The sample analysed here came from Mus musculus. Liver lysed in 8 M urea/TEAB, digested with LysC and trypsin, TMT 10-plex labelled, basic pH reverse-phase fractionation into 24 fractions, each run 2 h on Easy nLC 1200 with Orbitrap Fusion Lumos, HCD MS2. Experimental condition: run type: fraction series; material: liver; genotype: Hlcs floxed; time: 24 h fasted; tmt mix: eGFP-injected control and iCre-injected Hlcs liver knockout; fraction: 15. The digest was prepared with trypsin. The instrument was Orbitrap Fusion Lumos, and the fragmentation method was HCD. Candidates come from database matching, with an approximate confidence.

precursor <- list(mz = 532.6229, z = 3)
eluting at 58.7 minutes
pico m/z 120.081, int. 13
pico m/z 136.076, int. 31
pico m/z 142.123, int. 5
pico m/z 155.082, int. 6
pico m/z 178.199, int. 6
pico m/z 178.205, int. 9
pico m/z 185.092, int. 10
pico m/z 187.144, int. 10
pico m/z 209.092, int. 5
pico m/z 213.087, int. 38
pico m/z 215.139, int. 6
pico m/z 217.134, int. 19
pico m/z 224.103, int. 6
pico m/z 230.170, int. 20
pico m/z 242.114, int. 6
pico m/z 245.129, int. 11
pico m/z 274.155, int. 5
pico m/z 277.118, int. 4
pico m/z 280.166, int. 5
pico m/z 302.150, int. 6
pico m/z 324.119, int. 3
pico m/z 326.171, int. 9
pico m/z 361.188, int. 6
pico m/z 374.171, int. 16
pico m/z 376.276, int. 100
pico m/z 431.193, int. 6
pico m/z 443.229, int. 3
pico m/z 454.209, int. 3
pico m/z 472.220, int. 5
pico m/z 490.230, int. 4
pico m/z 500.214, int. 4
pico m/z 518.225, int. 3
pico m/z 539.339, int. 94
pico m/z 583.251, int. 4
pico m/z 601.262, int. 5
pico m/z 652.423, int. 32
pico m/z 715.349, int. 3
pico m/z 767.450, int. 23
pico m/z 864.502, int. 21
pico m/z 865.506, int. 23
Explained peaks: 376.276: y1, 539.339: y2, 652.423: y3, 767.450: y4, 864.502: y5, 215.139: b2, 187.144: a2, 155.082: internal GP, 185.092: internal PD-28, 213.087: internal PD, 217.134: internal PF-28, 224.103: internal SGP-18, 242.114: internal SGP, 245.129: internal PF, 277.118: internal FE, 302.150: internal GPF, 326.171: internal PDL, 374.171: internal PFE, 431.193: internal GPFE, 120.081: immonium F, 136.076: immonium Y, 230.170: cleaved tag, 865.506: y5 13C
Ranked matches: {"ITSGPFEPDLYK[TMT6plex]": "99%"}
Modified residues: a TMT 6/10/11-plex tag on K12 | Intensity explained: 87% | Bonds covered: 6 of 11 | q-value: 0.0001 | Neutral mass: 1594.847 Da | Order not shown by the fragments: I1-T2, S3-E7